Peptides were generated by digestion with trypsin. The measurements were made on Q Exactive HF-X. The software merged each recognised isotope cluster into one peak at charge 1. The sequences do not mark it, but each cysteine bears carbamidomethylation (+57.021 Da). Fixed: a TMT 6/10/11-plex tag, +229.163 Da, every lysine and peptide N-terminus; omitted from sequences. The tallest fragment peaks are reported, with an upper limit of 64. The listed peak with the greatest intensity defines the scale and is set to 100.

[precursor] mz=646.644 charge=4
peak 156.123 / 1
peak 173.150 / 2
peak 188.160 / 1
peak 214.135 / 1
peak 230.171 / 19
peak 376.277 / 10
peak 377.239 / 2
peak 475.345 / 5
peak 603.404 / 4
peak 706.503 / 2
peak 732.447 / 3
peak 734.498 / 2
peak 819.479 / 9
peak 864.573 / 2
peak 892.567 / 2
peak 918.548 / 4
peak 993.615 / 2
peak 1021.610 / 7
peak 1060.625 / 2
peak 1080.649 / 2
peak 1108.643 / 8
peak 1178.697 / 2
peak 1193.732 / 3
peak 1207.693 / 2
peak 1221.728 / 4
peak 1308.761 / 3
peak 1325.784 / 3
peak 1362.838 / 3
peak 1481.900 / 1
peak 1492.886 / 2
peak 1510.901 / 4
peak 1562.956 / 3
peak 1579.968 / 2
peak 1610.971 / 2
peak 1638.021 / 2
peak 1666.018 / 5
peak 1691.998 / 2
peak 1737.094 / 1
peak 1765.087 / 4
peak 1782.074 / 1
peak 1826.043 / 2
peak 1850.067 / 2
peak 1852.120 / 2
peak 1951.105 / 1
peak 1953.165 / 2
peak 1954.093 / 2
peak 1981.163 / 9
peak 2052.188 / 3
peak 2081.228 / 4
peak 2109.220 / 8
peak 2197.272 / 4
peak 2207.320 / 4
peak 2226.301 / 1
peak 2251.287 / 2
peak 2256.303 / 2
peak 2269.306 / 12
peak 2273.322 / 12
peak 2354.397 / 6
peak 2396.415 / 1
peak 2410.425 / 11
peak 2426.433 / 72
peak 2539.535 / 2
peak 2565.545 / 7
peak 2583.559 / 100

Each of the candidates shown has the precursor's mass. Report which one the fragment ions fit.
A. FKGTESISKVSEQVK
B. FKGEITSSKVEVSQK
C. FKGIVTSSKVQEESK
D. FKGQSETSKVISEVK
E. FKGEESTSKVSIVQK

Candidate A. The number of matched b and y ions is 23 for A, 12 for B, 5 for C, 7 for D and 7 for E.

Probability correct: 99%
Annotation: 376.28: y1; 475.35: y2; 603.40: y3; 732.45: y4; 819.48: y5; 918.55: y6; 1362.84: y8; 1562.96: y10; 1692.00: y11; 1850.07: y13; 2207.32: y14; 377.24: b1; 734.50: b2; 892.57: b4; 1021.61: b5; 1108.64: b6; 1221.73: b7; 1308.76: b8; 1666.02: b9; 1765.09: b10; 1852.12: b11; 1981.16: b12; 2109.22: b13; 706.50: a2; 864.57: a4; 993.62: a5; 1080.65: a6; 1193.73: a7; 1638.02: a9; 1737.09: a10; 1953.17: a12; 2081.23: a13; 2583.56: parent; 230.17: tag ion